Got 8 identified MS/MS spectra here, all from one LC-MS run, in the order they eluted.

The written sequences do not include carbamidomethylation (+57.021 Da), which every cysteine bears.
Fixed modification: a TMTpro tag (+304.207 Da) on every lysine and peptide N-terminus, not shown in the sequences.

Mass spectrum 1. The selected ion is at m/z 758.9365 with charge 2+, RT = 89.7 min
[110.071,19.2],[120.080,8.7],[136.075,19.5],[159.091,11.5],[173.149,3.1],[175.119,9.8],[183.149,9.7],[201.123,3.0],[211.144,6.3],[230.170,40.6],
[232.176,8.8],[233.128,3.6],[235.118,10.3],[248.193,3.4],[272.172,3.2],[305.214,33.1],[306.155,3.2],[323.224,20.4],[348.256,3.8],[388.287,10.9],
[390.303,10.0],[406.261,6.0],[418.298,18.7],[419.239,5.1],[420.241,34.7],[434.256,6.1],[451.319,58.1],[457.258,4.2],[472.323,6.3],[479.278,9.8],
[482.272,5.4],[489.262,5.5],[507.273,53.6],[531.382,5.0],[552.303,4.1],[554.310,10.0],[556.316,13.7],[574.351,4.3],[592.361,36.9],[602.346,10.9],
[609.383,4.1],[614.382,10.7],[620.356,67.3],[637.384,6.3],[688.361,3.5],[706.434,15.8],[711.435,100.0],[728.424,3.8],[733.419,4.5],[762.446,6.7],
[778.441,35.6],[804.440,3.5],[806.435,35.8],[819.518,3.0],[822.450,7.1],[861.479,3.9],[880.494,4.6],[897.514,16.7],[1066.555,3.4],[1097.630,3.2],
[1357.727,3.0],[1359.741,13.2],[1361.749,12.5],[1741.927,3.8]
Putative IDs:
* DSLWPYK | near certain, 99%
Formula: C60[13C]14H111N11[15N]4O18
Share of listed intensity explained: 61%
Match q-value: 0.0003
Matched peaks:
[110.071,19.2] "none",[120.080,8.7] "none",[136.075,19.5] "imm(Y)",[159.091,11.5] "imm(W)",[173.149,3.1] "none",[175.119,9.8] "none",[183.149,9.7] "none",[201.123,3.0] "SL internal",[211.144,6.3] "none",[230.170,40.6] "none",
[232.176,8.8] "none",[233.128,3.6] "none",[235.118,10.3] "none",[248.193,3.4] "none",[272.172,3.2] "none",[305.214,33.1] "intact tag",[306.155,3.2] "none",[323.224,20.4] "none",[348.256,3.8] "none",[388.287,10.9] "none",
[390.303,10.0] "none",[406.261,6.0] "none",[418.298,18.7] "none",[419.239,5.1] "none",[420.241,34.7] "b1",[434.256,6.1] "none",[451.319,58.1] "y1",[457.258,4.2] "none",[472.323,6.3] "none",[479.278,9.8] "a2",
[482.272,5.4] "none",[489.262,5.5] "b2-H2O",[507.273,53.6] "b2",[531.382,5.0] "none",[552.303,4.1] "none",[554.310,10.0] "none",[556.316,13.7] "none",[574.351,4.3] "none",[592.361,36.9] "a3",[602.346,10.9] "b3-H2O",
[609.383,4.1] "none",[614.382,10.7] "y2",[620.356,67.3] "b3",[637.384,6.3] "none",[688.361,3.5] "none",[706.434,15.8] "none",[711.435,100.0] "y3",[728.424,3.8] "none",[733.419,4.5] "none",[762.446,6.7] "none",
[778.441,35.6] "a4",[804.440,3.5] "none",[806.435,35.8] "b4",[819.518,3.0] "none",[822.450,7.1] "none",[861.479,3.9] "none",[880.494,4.6] "y4-NH3",[897.514,16.7] "y4",[1066.555,3.4] "b6",[1097.630,3.2] "y6",
[1357.727,3.0] "none",[1359.741,13.2] "none",[1361.749,12.5] "none",[1741.927,3.8] "none"

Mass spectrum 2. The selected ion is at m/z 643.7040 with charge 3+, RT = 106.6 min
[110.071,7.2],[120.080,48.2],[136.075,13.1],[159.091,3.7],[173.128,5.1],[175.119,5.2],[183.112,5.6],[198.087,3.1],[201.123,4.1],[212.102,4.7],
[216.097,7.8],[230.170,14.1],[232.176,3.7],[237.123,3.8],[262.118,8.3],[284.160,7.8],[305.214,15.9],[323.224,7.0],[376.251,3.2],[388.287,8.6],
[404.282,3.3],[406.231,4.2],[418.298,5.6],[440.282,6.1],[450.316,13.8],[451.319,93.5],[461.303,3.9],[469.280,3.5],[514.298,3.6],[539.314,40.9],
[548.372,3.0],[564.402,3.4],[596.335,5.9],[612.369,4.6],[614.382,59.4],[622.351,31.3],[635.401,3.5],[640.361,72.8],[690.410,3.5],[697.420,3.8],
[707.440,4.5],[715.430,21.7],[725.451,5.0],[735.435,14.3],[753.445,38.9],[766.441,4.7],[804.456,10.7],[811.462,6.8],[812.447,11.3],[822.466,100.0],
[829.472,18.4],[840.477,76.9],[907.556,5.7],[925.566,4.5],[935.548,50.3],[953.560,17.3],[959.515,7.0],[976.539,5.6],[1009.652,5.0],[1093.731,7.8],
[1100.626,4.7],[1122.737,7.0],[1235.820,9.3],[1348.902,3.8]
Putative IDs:
* YATLSLFNTYK | near certain, 98%
Formula: C79[13C]14H143N15[15N]4O24
Share of listed intensity explained: 82%
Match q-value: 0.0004
Matched peaks:
[110.071,7.2] "none",[120.080,48.2] "imm(F)",[136.075,13.1] "imm(Y)",[159.091,3.7] "none",[173.128,5.1] "LS-CO internal",[175.119,5.2] "none",[183.112,5.6] "LS-H2O internal",[198.087,3.1] "NT-H2O internal",[201.123,4.1] "LS internal",[212.102,4.7] "none",
[216.097,7.8] "NT internal",[230.170,14.1] "none",[232.176,3.7] "none",[237.123,3.8] "none",[262.118,8.3] "FN internal",[284.160,7.8] "none",[305.214,15.9] "intact tag",[323.224,7.0] "none",[376.251,3.2] "none",[388.287,8.6] "none",
[404.282,3.3] "none",[406.231,4.2] "y4-H2O²⁺",[418.298,5.6] "none",[440.282,6.1] "a1",[450.316,13.8] "none",[451.319,93.5] "y1",[461.303,3.9] "none",[469.280,3.5] "none",[514.298,3.6] "none",[539.314,40.9] "b2",
[548.372,3.0] "none",[564.402,3.4] "none",[596.335,5.9] "none",[612.369,4.6] "a3",[614.382,59.4] "y2",[622.351,31.3] "b3-H2O",[635.401,3.5] "none",[640.361,72.8] "b3",[690.410,3.5] "none",[697.420,3.8] "y3-H2O",
[707.440,4.5] "none",[715.430,21.7] "y3",[725.451,5.0] "a4",[735.435,14.3] "b4-H2O",[753.445,38.9] "b4",[766.441,4.7] "none",[804.456,10.7] "none",[811.462,6.8] "y4-H2O",[812.447,11.3] "y4-NH3",[822.466,100.0] "b5-H2O",
[829.472,18.4] "y4",[840.477,76.9] "b5",[907.556,5.7] "none",[925.566,4.5] "a6",[935.548,50.3] "b6-H2O",[953.560,17.3] "b6",[959.515,7.0] "y5-NH3",[976.539,5.6] "y5",[1009.652,5.0] "none",[1093.731,7.8] "none",
[1100.626,4.7] "b7",[1122.737,7.0] "none",[1235.820,9.3] "none",[1348.902,3.8] "none"

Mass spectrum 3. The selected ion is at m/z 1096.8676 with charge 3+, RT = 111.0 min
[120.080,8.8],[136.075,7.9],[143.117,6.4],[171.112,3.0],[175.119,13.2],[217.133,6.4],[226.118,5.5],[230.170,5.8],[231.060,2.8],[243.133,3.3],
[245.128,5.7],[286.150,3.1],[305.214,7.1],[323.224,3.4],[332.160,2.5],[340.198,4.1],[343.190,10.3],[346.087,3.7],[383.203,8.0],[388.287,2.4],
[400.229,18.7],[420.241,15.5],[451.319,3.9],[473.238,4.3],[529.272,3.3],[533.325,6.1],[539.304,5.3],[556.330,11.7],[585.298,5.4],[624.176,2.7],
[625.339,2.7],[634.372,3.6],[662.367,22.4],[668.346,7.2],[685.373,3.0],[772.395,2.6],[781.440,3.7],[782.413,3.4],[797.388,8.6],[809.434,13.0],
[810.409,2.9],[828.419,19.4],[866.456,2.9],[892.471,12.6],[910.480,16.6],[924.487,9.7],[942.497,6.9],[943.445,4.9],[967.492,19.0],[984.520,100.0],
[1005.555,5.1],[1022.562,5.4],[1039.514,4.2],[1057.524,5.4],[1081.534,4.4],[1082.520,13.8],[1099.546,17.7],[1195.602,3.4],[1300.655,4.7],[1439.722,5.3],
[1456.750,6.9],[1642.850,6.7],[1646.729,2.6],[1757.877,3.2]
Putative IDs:
* DLEFTIYDDDDVSPFLDGLEERPQR | near certain, 99%
Formula: C139[13C]7H219N33[15N]2O51
Share of listed intensity explained: 81%
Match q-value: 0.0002
Matched peaks:
[120.080,8.8] "imm(F)",[136.075,7.9] "imm(Y)",[143.117,6.4] "GL-CO internal",[171.112,3.0] "GL internal",[175.119,13.2] "y1",[217.133,6.4] "PF-CO internal",[226.118,5.5] "PQ internal",[230.170,5.8] "none",[231.060,2.8] "DD internal",[243.133,3.3] "LE internal",
[245.128,5.7] "PF internal",[286.150,3.1] "y2-NH3",[305.214,7.1] "intact tag",[323.224,3.4] "none",[332.160,2.5] "SPF internal",[340.198,4.1] "none",[343.190,10.3] "y5²⁺",[346.087,3.7] "DDD internal",[383.203,8.0] "y3-NH3",[388.287,2.4] "none",
[400.229,18.7] "y3",[420.241,15.5] "b1",[451.319,3.9] "none",[473.238,4.3] "PFLD internal",[529.272,3.3] "none",[533.325,6.1] "b2",[539.304,5.3] "y4-NH3",[556.330,11.7] "y4",[585.298,5.4] "none",[624.176,2.7] "none",
[625.339,2.7] "none",[634.372,3.6] "a3",[662.367,22.4] "b3",[668.346,7.2] "y5-NH3",[685.373,3.0] "y5",[772.395,2.6] "y13²⁺",[781.440,3.7] "a4",[782.413,3.4] "none",[797.388,8.6] "y6-NH3",[809.434,13.0] "b4",
[810.409,2.9] "none",[828.419,19.4] "none",[866.456,2.9] "none",[892.471,12.6] "b5-H2O",[910.480,16.6] "b5",[924.487,9.7] "none",[942.497,6.9] "none",[943.445,4.9] "none",[967.492,19.0] "y8-NH3",[984.520,100.0] "y8",
[1005.555,5.1] "b6-H2O",[1022.562,5.4] "none",[1039.514,4.2] "none",[1057.524,5.4] "none",[1081.534,4.4] "y9-H2O",[1082.520,13.8] "y9-NH3",[1099.546,17.7] "y9",[1195.602,3.4] "y10-NH3",[1300.655,4.7] "none",[1439.722,5.3] "y12-NH3",
[1456.750,6.9] "y12",[1642.850,6.7] "y14",[1646.729,2.6] "b11",[1757.877,3.2] "y15"

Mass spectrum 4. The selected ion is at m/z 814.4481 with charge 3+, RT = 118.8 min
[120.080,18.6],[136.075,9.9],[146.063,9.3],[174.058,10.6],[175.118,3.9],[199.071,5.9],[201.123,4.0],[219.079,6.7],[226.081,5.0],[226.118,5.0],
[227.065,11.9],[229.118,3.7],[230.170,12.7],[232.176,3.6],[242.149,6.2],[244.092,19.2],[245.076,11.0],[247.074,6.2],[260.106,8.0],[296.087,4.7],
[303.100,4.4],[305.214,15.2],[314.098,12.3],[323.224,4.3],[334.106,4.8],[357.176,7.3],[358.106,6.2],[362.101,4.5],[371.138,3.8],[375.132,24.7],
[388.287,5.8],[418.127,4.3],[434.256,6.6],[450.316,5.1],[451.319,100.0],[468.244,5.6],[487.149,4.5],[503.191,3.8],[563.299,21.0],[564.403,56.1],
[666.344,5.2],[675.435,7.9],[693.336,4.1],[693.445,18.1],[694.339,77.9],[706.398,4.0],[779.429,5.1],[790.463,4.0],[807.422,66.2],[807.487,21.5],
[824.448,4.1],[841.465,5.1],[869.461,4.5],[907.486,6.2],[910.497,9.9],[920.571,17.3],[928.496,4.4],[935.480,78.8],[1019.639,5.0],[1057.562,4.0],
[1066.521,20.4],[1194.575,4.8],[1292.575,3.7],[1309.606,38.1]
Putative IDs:
* EEMLQMQDIVLNEIK | near certain, 99%
Formula: C94[13C]14H183N21[15N]4O33S2
Share of listed intensity explained: 74%
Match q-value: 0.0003
Matched peaks:
[120.080,18.6] "none",[136.075,9.9] "none",[146.063,9.3] "none",[174.058,10.6] "none",[175.118,3.9] "none",[199.071,5.9] "none",[201.123,4.0] "DI-CO internal",[219.079,6.7] "none",[226.081,5.0] "none",[226.118,5.0] "none",
[227.065,11.9] "none",[229.118,3.7] "DI internal",[230.170,12.7] "none",[232.176,3.6] "none",[242.149,6.2] "LQ internal",[244.092,19.2] "QD internal",[245.076,11.0] "none",[247.074,6.2] "none",[260.106,8.0] "QM internal",[296.087,4.7] "none",
[303.100,4.4] "none",[305.214,15.2] "intact tag",[314.098,12.3] "none",[323.224,4.3] "none",[334.106,4.8] "none",[357.176,7.3] "QDI internal",[358.106,6.2] "none",[362.101,4.5] "none",[371.138,3.8] "none",[375.132,24.7] "MQD internal",
[388.287,5.8] "none",[418.127,4.3] "none",[434.256,6.6] "b1",[450.316,5.1] "none",[451.319,100.0] "y1",[468.244,5.6] "none",[487.149,4.5] "none",[503.191,3.8] "QMQD internal",[563.299,21.0] "b2",[564.403,56.1] "y2",
[666.344,5.2] "a3",[675.435,7.9] "y3-H2O",[693.336,4.1] "none",[693.445,18.1] "y3",[694.339,77.9] "b3",[706.398,4.0] "none",[779.429,5.1] "a4",[790.463,4.0] "y4-NH3",[807.422,66.2] "b4",[807.487,21.5] "y4",
[824.448,4.1] "none",[841.465,5.1] "none",[869.461,4.5] "none",[907.486,6.2] "a5",[910.497,9.9] "none",[920.571,17.3] "y5",[928.496,4.4] "none",[935.480,78.8] "b5",[1019.639,5.0] "y6",[1057.562,4.0] "none",
[1066.521,20.4] "b6",[1194.575,4.8] "b7",[1292.575,3.7] "b8-NH3",[1309.606,38.1] "b8"

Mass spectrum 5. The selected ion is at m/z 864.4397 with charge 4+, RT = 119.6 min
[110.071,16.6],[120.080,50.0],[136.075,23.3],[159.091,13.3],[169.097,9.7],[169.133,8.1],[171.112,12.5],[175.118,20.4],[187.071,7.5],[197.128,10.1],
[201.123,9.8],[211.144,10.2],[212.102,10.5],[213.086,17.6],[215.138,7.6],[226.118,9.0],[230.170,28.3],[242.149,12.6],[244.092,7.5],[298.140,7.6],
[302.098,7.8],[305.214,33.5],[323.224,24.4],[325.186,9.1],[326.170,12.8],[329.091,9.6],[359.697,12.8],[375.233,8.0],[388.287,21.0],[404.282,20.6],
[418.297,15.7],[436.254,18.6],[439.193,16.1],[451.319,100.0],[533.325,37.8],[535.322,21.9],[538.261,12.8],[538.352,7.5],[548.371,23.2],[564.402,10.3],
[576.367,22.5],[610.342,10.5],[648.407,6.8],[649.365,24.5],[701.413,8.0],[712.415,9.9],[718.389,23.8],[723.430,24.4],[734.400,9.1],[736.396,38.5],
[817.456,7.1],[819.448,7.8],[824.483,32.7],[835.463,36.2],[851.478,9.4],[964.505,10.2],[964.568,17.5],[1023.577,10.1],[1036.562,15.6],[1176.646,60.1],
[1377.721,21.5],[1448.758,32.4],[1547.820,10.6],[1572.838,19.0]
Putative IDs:
* MVNSVEGCADDALAGLVASNPDLQLLQGHR | near certain, 99%
Formula: C139[13C]7H241N41[15N]2O49S2
Share of listed intensity explained: 40%
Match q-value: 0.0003
Matched peaks:
[110.071,16.6] "imm(H)",[120.080,50.0] "none",[136.075,23.3] "none",[159.091,13.3] "none",[169.097,9.7] "none",[169.133,8.1] "none",[171.112,12.5] "none",[175.118,20.4] "y1",[187.071,7.5] "none",[197.128,10.1] "none",
[201.123,9.8] "none",[211.144,10.2] "none",[212.102,10.5] "none",[213.086,17.6] "none",[215.138,7.6] "none",[226.118,9.0] "none",[230.170,28.3] "none",[242.149,12.6] "LAG internal",[244.092,7.5] "none",[298.140,7.6] "none",
[302.098,7.8] "ADD internal",[305.214,33.5] "intact tag",[323.224,24.4] "none",[325.186,9.1] "none",[326.170,12.8] "PDL internal",[329.091,9.6] "none",[359.697,12.8] "none",[375.233,8.0] "none",[388.287,21.0] "none",[404.282,20.6] "none",
[418.297,15.7] "none",[436.254,18.6] "b1",[439.193,16.1] "none",[451.319,100.0] "none",[533.325,37.8] "none",[535.322,21.9] "b2",[538.261,12.8] "none",[538.352,7.5] "none",[548.371,23.2] "none",[564.402,10.3] "none",
[576.367,22.5] "none",[610.342,10.5] "y5",[648.407,6.8] "none",[649.365,24.5] "b3",[701.413,8.0] "none",[712.415,9.9] "none",[718.389,23.8] "b4-H2O",[723.430,24.4] "y6",[734.400,9.1] "none",[736.396,38.5] "b4",
[817.456,7.1] "b5-H2O",[819.448,7.8] "none",[824.483,32.7] "none",[835.463,36.2] "b5",[851.478,9.4] "y7",[964.505,10.2] "b6",[964.568,17.5] "y8",[1023.577,10.1] "none",[1036.562,15.6] "none",[1176.646,60.1] "y10",
[1377.721,21.5] "y12",[1448.758,32.4] "y13",[1547.820,10.6] "y14",[1572.838,19.0] "none"

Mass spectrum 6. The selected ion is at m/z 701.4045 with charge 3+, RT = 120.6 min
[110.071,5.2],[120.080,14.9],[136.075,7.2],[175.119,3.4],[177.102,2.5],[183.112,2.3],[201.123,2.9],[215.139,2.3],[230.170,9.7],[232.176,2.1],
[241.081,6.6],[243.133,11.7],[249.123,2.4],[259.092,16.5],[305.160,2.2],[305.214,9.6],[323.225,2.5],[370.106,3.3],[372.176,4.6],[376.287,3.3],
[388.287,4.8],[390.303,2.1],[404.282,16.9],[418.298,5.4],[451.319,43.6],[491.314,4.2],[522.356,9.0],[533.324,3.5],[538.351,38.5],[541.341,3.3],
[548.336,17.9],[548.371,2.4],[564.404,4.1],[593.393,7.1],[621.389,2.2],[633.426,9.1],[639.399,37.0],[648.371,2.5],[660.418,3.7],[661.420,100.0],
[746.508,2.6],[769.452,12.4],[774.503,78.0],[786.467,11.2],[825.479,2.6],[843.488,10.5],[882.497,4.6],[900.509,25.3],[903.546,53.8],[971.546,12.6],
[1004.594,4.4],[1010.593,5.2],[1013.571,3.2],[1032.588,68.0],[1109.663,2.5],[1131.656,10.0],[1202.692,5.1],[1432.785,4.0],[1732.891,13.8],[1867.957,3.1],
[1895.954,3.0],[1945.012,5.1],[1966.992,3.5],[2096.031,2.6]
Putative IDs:
* VSGLLEEVAGGFTSK | near certain, 99%
Formula: C82[13C]14H158N18[15N]4O29
Share of listed intensity explained: 81%
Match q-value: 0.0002
Matched peaks:
[110.071,5.2] "none",[120.080,14.9] "imm(F)",[136.075,7.2] "none",[175.119,3.4] "none",[177.102,2.5] "none",[183.112,2.3] "none",[201.123,2.9] "none",[215.139,2.3] "LE-CO internal",[230.170,9.7] "none",[232.176,2.1] "none",
[241.081,6.6] "EE-H2O internal",[243.133,11.7] "LE internal",[249.123,2.4] "FT internal",[259.092,16.5] "EE internal",[305.160,2.2] "none",[305.214,9.6] "intact tag",[323.225,2.5] "none",[370.106,3.3] "none",[372.176,4.6] "LEE internal",[376.287,3.3] "a1",
[388.287,4.8] "none",[390.303,2.1] "none",[404.282,16.9] "b1",[418.298,5.4] "none",[451.319,43.6] "y1",[491.314,4.2] "b2",[522.356,9.0] "none",[533.324,3.5] "none",[538.351,38.5] "y2",[541.341,3.3] "none",
[548.336,17.9] "b3",[548.371,2.4] "none",[564.404,4.1] "none",[593.393,7.1] "none",[621.389,2.2] "y3-H2O",[633.426,9.1] "a4",[639.399,37.0] "y3",[648.371,2.5] "none",[660.418,3.7] "none",[661.420,100.0] "b4",
[746.508,2.6] "a5",[769.452,12.4] "none",[774.503,78.0] "b5",[786.467,11.2] "y4",[825.479,2.6] "y5-H2O",[843.488,10.5] "y5",[882.497,4.6] "y6-H2O",[900.509,25.3] "y6",[903.546,53.8] "b6",[971.546,12.6] "y7",
[1004.594,4.4] "a7",[1010.593,5.2] "none",[1013.571,3.2] "none",[1032.588,68.0] "b7",[1109.663,2.5] "none",[1131.656,10.0] "b8",[1202.692,5.1] "b9",[1432.785,4.0] "none",[1732.891,13.8] "none",[1867.957,3.1] "none",
[1895.954,3.0] "none",[1945.012,5.1] "none",[1966.992,3.5] "none",[2096.031,2.6] "none"

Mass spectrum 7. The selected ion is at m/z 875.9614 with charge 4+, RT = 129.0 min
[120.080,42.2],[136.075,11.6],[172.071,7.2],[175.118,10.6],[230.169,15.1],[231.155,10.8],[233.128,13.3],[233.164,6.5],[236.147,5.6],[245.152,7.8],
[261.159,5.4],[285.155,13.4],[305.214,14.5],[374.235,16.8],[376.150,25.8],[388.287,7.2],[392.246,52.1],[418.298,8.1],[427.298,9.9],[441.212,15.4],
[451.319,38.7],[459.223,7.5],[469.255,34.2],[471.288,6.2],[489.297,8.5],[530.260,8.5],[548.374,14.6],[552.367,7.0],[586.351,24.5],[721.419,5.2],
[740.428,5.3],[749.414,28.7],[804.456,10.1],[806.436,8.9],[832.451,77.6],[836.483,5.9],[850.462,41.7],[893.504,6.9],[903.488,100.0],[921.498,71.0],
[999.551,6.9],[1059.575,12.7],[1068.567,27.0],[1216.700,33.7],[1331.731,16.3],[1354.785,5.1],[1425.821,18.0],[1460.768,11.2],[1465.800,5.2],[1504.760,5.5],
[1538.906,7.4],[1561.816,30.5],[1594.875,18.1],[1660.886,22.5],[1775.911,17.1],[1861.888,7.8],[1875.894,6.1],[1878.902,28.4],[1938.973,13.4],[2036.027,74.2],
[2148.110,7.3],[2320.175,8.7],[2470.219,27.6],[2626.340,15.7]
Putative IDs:
* SPPYTAFLGNLPYDVTEDSIKDFFR | near certain, 99%
Formula: C151[13C]14H244N32[15N]4O47
Share of listed intensity explained: 71%
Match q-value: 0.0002
Matched peaks:
[120.080,42.2] "imm(F)",[136.075,11.6] "imm(Y)",[172.071,7.2] "GN internal",[175.118,10.6] "y1",[230.169,15.1] "none",[231.155,10.8] "none",[233.128,13.3] "none",[233.164,6.5] "FL-CO internal",[236.147,5.6] "none",[245.152,7.8] "none",
[261.159,5.4] "FL internal",[285.155,13.4] "LGN internal",[305.214,14.5] "intact tag",[374.235,16.8] "none",[376.150,25.8] "PYD internal",[388.287,7.2] "none",[392.246,52.1] "b1",[418.298,8.1] "none",[427.298,9.9] "none",[441.212,15.4] "none",
[451.319,38.7] "none",[459.223,7.5] "PPYT internal",[469.255,34.2] "y3",[471.288,6.2] "b2-H2O",[489.297,8.5] "b2",[530.260,8.5] "PPYTA internal",[548.374,14.6] "none",[552.367,7.0] "none",[586.351,24.5] "b3",[721.419,5.2] "a4",
[740.428,5.3] "none",[749.414,28.7] "b4",[804.456,10.1] "none",[806.436,8.9] "none",[832.451,77.6] "b5-H2O",[836.483,5.9] "none",[850.462,41.7] "b5",[893.504,6.9] "a6",[903.488,100.0] "b6-H2O",[921.498,71.0] "b6",
[999.551,6.9] "y5-NH3",[1059.575,12.7] "none",[1068.567,27.0] "b7",[1216.700,33.7] "y7",[1331.731,16.3] "y8",[1354.785,5.1] "none",[1425.821,18.0] "none",[1460.768,11.2] "y9",[1465.800,5.2] "b11",[1504.760,5.5] "none",
[1538.906,7.4] "none",[1561.816,30.5] "y10",[1594.875,18.1] "none",[1660.886,22.5] "y11",[1775.911,17.1] "y12",[1861.888,7.8] "none",[1875.894,6.1] "none",[1878.902,28.4] "none",[1938.973,13.4] "y13",[2036.027,74.2] "y14",
[2148.110,7.3] "none",[2320.175,8.7] "y17",[2470.219,27.6] "none",[2626.340,15.7] "none"

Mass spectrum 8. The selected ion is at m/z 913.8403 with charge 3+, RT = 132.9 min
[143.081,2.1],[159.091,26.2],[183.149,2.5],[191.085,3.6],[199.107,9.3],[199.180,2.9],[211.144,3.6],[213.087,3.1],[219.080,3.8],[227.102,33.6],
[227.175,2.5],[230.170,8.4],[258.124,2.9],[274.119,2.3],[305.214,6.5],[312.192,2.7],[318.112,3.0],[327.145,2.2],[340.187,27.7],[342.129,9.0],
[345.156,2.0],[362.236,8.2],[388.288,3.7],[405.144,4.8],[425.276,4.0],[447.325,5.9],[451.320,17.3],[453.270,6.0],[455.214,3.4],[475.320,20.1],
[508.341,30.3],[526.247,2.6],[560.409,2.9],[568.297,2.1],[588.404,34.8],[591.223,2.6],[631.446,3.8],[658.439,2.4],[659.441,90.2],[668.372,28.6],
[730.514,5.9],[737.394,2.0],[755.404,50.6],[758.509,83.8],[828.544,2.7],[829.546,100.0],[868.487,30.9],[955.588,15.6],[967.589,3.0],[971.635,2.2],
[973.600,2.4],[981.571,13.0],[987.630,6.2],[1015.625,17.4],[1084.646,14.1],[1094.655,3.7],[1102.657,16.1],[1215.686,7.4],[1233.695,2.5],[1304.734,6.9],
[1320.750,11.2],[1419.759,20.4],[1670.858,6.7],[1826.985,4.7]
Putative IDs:
* GILAVAWSMADPELLLSCGK | near certain, 99%
Formula: C111[13C]14H205N25[15N]4O34S2
Share of listed intensity explained: 91%
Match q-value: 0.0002
Matched peaks:
[143.081,2.1] "none",[159.091,26.2] "imm(W)",[183.149,2.5] "none",[191.085,3.6] "SM-CO internal",[199.107,9.3] "PE-CO internal",[199.180,2.9] "IL-CO internal",[211.144,3.6] "none",[213.087,3.1] "DP internal",[219.080,3.8] "SM internal",[227.102,33.6] "PE internal",
[227.175,2.5] "IL internal",[230.170,8.4] "none",[258.124,2.9] "AW internal",[274.119,2.3] "WS internal",[305.214,6.5] "intact tag",[312.192,2.7] "none",[318.112,3.0] "MAD internal",[327.145,2.2] "AWS-H2O internal",[340.187,27.7] "PEL internal",[342.129,9.0] "DPE internal",
[345.156,2.0] "AWS internal",[362.236,8.2] "b1",[388.288,3.7] "none",[405.144,4.8] "SMAD internal",[425.276,4.0] "none",[447.325,5.9] "a2",[451.320,17.3] "y1",[453.270,6.0] "PELL internal",[455.214,3.4] "DPEL internal",[475.320,20.1] "b2",
[508.341,30.3] "y2",[526.247,2.6] "none",[560.409,2.9] "a3",[568.297,2.1] "none",[588.404,34.8] "b3",[591.223,2.6] "none",[631.446,3.8] "a4",[658.439,2.4] "none",[659.441,90.2] "b4",[668.372,28.6] "y3",
[730.514,5.9] "a5",[737.394,2.0] "y4-H2O",[755.404,50.6] "y4",[758.509,83.8] "b5",[828.544,2.7] "none",[829.546,100.0] "b6",[868.487,30.9] "y5",[955.588,15.6] "none",[967.589,3.0] "none",[971.635,2.2] "none",
[973.600,2.4] "none",[981.571,13.0] "y6",[987.630,6.2] "a7",[1015.625,17.4] "b7",[1084.646,14.1] "b8-H2O",[1094.655,3.7] "y7",[1102.657,16.1] "b8",[1215.686,7.4] "b9-H2O",[1233.695,2.5] "b9",[1304.734,6.9] "b10",
[1320.750,11.2] "y9",[1419.759,20.4] "b11",[1670.858,6.7] "none",[1826.985,4.7] "none"

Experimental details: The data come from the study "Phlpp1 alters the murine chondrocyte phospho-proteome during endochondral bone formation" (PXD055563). Source species: Mus musculus. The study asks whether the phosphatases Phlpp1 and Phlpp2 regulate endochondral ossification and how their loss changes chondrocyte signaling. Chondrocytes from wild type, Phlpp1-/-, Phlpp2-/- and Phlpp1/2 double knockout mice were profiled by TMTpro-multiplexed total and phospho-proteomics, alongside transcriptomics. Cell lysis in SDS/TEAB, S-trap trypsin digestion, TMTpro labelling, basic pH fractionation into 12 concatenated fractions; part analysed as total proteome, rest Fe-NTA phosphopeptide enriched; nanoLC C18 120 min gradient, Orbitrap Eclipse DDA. Sample details: material: chondrocytes; extract: total protein (unenriched); fraction: 01. The digestion used trypsin.